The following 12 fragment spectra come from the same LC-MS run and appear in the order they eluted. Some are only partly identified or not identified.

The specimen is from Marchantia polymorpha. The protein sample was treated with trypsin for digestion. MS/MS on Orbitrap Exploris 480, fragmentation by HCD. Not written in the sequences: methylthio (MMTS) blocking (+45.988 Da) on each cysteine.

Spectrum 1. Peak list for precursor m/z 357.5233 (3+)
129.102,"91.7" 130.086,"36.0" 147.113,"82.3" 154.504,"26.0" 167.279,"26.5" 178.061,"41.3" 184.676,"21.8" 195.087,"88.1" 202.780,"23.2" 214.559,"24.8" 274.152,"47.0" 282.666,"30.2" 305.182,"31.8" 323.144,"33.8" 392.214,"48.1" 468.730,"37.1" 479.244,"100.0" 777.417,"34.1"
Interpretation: VGHQGLSSSAK
P(correct): 0.98
Formula: C44H75N15O16
Precursor mass error: -3.3 ppm
Intensity explained: 54%
Bond coverage: 4 of 10
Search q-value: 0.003
Neutral mass: 1069.548 Da
Labelled peaks:
ion	m/z
y1	147.113
y3	305.182
y4	392.214
y8	777.417
y1-NH3	130.086
a2	129.102
int GH	195.087
int GHQ	323.144

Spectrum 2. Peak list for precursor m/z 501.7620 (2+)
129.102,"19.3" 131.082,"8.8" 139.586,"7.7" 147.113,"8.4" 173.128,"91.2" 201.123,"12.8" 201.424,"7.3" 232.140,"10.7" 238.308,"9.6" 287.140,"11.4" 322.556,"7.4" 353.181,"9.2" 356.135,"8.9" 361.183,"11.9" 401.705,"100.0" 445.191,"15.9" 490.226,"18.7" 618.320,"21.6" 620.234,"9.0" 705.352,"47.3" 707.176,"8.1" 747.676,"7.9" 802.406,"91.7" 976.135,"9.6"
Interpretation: SIPSKEEGR
P(correct): 0.98
Formula: C41H71N13O16
Precursor mass error: -4.7 ppm
Intensity explained: 75%
Bond coverage: 6 of 8
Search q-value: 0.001
Protein match: C2 NT-type domain-containing protein (AXG93_2884s1090, A0A176WNA3)
Neutral mass: 1001.509 Da
Labelled peaks:
ion	m/z
y2	232.140
y3	361.183
y4	490.226
y5	618.320
y6	705.352
y6++	353.181
y7	802.406
y7++	401.705
b2	201.123
a2	173.128

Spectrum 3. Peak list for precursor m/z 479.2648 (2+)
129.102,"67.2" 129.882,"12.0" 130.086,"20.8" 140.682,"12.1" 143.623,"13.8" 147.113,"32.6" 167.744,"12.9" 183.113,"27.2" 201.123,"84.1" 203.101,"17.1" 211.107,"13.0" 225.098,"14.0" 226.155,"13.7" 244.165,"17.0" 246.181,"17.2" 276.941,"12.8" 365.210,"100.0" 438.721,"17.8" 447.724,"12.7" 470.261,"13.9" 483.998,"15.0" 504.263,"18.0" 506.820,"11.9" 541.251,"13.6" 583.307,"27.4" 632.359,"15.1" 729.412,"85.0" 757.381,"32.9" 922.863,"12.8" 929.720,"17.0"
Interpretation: EVPKEEVK
P(correct): 0.95
Formula: C42H72N10O15
Precursor mass error: -2.9 ppm
Intensity explained: 65%
Bond coverage: 6 of 7
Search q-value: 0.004
Protein match: Uncharacterized protein (AXG93_2958s1090, A0A176VFQ9)
Neutral mass: 956.515 Da
Labelled peaks:
ion	m/z
y1	147.113
y2	246.181
y4	504.263
y5	632.359
y6	729.412
y6++	365.210
b5	583.307
y1-H2O	129.102
y1-NH3	130.086
b2-H2O	211.107
a2	201.123
precursor-H2O++	470.261
int PK	226.155

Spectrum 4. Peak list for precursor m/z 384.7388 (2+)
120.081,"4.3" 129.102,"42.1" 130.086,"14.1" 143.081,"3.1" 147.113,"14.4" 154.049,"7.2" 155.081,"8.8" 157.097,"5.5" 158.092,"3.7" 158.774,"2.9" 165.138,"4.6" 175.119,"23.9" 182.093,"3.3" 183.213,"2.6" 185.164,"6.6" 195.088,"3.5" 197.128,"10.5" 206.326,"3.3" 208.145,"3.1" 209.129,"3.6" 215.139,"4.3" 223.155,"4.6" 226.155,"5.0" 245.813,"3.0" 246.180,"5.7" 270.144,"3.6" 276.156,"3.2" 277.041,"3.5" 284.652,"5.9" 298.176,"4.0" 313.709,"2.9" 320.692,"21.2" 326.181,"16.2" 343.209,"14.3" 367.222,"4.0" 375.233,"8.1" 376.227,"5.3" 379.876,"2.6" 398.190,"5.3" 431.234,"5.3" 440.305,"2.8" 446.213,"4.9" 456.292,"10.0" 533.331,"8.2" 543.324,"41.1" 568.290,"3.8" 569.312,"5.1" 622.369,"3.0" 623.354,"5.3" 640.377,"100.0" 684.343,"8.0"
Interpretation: KPSLPAR
P(correct): 0.90
Formula: C34H61N11O9
Precursor mass error: -3.0 ppm
Intensity explained: 53%
Bond coverage: 5 of 6
Neutral mass: 767.463 Da
Labelled peaks:
ion	m/z
y1	175.119
y3	343.209
y4	456.292
y5	543.324
y6	640.377
y6++	320.692
b2	226.155
y1-NH3	158.092
y3-NH3	326.181
y6-H2O	622.369
y6-NH3	623.354
b2-H2O	208.145
b2-NH3	209.129
precursor-NH3++	376.227
int PSL	298.176

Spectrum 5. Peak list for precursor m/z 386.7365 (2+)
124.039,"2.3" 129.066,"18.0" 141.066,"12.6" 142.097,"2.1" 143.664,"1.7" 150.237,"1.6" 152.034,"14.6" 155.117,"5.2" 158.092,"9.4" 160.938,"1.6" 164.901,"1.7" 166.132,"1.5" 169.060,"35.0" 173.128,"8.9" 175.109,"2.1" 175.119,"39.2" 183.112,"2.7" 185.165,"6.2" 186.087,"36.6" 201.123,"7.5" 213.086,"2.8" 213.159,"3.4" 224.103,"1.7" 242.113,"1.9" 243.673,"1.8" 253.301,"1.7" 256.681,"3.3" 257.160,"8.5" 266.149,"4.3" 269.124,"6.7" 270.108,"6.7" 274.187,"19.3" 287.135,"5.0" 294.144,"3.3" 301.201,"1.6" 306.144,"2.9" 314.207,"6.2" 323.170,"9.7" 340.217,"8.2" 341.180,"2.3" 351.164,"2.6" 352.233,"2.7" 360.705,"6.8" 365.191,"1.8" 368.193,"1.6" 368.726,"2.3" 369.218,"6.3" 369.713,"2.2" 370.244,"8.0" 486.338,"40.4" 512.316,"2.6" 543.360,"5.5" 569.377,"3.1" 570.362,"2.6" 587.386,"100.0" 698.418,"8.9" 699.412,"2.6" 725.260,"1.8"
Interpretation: GQTVLVR
P(correct): 0.45
Neutral mass: 771.458 Da
Labelled peaks:
ion	m/z
y1	175.119
y2	274.187
y4	486.338
y4++	243.673
y5	587.386
b2	186.087
b3	287.135
y2-NH3	257.160
y3-NH3	370.244
y5-H2O	569.377
y5-NH3	570.362
y6-NH3	698.418
b2-NH3	169.060
b3-H2O	269.124
b3-NH3	270.108
b4-H2O	368.193
a2	158.092
int TV-CO	173.128
int TV-H2O	183.112
int VL-CO	185.165
int TV	201.123
int VL	213.159
int TVL	314.207

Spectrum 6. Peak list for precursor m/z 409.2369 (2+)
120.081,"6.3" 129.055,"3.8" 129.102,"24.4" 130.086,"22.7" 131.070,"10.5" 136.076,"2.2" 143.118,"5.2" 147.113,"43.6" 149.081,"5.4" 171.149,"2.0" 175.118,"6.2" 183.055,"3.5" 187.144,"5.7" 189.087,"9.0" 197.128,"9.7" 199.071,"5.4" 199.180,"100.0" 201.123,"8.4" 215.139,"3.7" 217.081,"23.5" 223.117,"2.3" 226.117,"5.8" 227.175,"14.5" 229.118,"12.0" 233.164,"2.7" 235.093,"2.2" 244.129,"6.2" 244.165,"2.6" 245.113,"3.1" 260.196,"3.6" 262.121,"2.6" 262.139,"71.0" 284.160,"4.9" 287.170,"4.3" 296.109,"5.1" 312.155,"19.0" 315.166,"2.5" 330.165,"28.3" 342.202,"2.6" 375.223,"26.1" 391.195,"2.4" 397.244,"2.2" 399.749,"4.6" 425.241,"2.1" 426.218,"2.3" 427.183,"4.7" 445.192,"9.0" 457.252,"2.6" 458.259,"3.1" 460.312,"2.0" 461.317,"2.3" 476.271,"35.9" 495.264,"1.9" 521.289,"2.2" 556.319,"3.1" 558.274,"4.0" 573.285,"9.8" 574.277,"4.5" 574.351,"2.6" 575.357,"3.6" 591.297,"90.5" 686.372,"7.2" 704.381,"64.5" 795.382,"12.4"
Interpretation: ILDTDLK
P(correct): 0.95
Formula: C36H64N8O13
Precursor mass error: -0.0 ppm
Intensity explained: 71%
Bond coverage: 6 of 6
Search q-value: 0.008
Neutral mass: 816.459 Da
Labelled peaks:
ion	m/z
y1	147.113
y2	260.196
y3	375.223
y4	476.271
y5	591.297
y6	704.381
b2	227.175
b3	342.202
b5	558.274
y1-H2O	129.102
y1-NH3	130.086
y4-H2O	458.259
y5-H2O	573.285
y6-H2O	686.372
b4-H2O	425.241
a2	199.180
int DT-CO	189.087
int DT-H2O	199.071
int LD-CO	201.123
int DT	217.081
int LD	229.118
int LDT-H2O	312.155
int LDT	330.165
int LDTD	445.192

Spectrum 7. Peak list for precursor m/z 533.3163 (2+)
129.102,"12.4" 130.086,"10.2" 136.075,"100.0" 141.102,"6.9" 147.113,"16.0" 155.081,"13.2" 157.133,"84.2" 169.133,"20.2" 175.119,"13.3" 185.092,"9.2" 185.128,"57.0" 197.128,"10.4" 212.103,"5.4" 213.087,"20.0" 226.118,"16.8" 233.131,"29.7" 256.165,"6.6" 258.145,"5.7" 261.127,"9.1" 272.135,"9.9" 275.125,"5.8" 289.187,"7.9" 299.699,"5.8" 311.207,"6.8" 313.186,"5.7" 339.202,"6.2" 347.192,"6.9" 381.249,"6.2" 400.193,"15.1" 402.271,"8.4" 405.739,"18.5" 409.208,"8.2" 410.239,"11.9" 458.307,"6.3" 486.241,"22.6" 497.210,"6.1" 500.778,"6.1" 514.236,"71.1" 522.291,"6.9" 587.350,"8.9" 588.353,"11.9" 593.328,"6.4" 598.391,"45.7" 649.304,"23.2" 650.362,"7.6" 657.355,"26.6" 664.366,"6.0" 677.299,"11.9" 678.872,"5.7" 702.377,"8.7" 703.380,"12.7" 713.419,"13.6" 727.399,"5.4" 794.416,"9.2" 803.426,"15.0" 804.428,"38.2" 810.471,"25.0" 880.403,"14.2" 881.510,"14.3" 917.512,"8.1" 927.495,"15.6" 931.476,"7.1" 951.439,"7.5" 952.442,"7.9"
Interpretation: AIAPDPVIAAK
P(correct): 0.95
Formula: C49H84N12O14
Precursor mass error: -4.6 ppm
Intensity explained: 34%
Bond coverage: 7 of 10
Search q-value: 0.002
Protein match: Uncharacterized protein (AXG93_593s1040, A0A176WP54)
Neutral mass: 1064.618 Da
Labelled peaks:
ion	m/z
y1	147.113
y3	289.187
y4	402.271
y6	598.391
y6++	299.699
y7	713.419
y8	810.471
y8++	405.739
y9	881.510
b2	185.128
b3	256.165
b7	664.366
y1-H2O	129.102
y1-NH3	130.086
a2	157.133
int PVIA	381.249
int PDPV	409.208
int PDPVI	522.291
int PDPVIA	593.328
Probable co-eluting peptide: RDQNYPGAIAIHHPNVAEK, charge 4, m/z 533.27; its peaks: b2 272.135, y3 347.192, b3 400.193, b4 514.236, y6 657.355, b5 677.299, y7 794.416, y8 931.476

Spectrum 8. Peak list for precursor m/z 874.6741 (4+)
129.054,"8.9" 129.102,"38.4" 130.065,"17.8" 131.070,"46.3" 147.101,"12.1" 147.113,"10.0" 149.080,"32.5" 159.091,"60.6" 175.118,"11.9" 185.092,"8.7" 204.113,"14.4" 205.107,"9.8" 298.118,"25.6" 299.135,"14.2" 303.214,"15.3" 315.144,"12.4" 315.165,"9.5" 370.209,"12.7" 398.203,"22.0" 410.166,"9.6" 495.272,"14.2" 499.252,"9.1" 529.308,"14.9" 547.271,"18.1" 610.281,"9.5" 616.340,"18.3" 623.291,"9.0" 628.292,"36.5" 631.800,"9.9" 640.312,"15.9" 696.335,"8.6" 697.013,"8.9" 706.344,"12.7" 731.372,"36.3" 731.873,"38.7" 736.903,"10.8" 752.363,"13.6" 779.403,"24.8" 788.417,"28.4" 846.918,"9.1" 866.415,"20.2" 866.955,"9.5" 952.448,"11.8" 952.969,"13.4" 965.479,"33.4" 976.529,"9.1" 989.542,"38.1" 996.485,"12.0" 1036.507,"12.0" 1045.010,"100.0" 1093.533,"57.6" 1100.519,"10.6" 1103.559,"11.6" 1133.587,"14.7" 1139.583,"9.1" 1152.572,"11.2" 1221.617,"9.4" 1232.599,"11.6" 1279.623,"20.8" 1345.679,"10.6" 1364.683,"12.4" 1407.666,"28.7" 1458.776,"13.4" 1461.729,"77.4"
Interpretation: no confident match
Neutral mass: 3494.667 Da

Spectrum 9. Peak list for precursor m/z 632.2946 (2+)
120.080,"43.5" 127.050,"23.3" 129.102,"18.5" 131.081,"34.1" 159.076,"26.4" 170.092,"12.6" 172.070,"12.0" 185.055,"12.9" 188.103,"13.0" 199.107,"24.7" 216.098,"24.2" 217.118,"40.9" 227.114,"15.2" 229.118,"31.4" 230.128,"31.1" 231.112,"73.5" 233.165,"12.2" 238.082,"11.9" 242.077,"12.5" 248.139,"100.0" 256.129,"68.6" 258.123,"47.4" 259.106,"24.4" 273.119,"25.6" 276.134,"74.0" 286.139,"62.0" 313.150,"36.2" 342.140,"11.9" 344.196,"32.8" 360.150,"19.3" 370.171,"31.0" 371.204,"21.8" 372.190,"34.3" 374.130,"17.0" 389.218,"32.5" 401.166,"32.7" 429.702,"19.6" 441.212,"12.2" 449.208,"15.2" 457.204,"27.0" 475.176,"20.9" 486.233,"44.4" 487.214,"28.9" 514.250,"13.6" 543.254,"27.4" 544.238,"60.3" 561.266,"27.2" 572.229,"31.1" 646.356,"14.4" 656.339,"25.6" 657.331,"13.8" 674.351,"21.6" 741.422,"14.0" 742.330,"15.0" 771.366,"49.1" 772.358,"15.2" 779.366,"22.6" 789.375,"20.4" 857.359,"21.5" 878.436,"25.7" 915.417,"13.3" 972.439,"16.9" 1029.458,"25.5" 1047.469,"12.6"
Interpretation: none found
Neutral mass: 1262.575 Da

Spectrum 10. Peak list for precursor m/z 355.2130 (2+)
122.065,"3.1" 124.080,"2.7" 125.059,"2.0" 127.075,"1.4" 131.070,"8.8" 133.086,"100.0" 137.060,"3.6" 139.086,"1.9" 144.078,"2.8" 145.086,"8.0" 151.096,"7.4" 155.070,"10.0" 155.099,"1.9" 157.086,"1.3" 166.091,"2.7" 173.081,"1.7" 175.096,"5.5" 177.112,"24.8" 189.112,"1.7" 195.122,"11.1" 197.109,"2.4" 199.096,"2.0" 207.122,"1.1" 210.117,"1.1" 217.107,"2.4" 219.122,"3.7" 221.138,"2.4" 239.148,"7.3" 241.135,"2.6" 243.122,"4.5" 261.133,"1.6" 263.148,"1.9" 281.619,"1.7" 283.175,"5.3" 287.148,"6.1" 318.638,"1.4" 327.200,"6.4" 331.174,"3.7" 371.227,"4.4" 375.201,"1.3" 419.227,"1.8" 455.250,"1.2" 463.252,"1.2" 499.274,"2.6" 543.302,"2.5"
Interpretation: unassigned
Neutral mass: 708.411 Da

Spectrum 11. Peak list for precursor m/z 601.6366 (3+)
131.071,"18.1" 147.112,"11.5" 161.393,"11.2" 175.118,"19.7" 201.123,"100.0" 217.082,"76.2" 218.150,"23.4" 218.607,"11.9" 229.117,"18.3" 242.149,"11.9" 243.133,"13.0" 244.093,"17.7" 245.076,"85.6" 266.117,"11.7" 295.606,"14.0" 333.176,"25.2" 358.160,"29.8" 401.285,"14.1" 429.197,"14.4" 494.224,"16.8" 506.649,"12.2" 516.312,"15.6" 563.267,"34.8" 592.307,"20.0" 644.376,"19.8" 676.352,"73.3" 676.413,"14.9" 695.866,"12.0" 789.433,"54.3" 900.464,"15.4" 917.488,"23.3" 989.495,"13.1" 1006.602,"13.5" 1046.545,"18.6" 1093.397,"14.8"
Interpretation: DELATDQLQILTEDAK
P(correct): 0.99
Formula: C76H127N19O31
Precursor mass error: -3.6 ppm
Intensity explained: 68%
Bond coverage: 10 of 15
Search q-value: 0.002
Neutral mass: 1801.888 Da
Labelled peaks:
ion	m/z
y1	147.112
y2	218.150
y3	333.176
y5	563.267
y6	676.352
y7	789.433
y8	917.488
b2	245.076
b3	358.160
b4	429.197
y2-NH3	201.123
y8-NH3	900.464
a2	217.082
int QL	242.149
int EL	243.133
int DQ	244.093

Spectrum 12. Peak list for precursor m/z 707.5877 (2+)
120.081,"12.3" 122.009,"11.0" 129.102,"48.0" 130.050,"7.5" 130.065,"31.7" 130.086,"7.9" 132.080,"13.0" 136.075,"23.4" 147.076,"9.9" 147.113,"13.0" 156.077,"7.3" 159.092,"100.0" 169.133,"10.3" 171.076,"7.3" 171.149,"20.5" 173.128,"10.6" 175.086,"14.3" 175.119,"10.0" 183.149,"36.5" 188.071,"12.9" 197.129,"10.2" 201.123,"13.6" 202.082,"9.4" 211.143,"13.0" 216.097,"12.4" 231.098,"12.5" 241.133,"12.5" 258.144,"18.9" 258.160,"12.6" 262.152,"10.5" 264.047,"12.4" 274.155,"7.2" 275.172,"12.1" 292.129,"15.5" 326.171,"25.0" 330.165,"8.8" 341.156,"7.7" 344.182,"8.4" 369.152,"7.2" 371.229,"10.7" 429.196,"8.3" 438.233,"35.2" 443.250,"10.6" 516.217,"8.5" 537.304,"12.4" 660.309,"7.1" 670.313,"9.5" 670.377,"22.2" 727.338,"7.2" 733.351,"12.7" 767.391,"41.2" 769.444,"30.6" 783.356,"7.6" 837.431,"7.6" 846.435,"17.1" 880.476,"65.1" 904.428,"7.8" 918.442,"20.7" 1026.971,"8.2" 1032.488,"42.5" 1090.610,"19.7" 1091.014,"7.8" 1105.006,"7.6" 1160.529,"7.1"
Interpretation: unidentified
Neutral mass: 1413.161 Da
Seems to contain ions of: LKEVEAVCNPIITEVYQK, charge 3, m/z 708.03; its peaks: y1 147.113, y2 275.172, b3 371.229, y3 438.233, y4 537.304, b6 670.377, y6 767.391, b7 769.444, y7 880.476, b8 918.442, b9 1032.488, y9 1090.610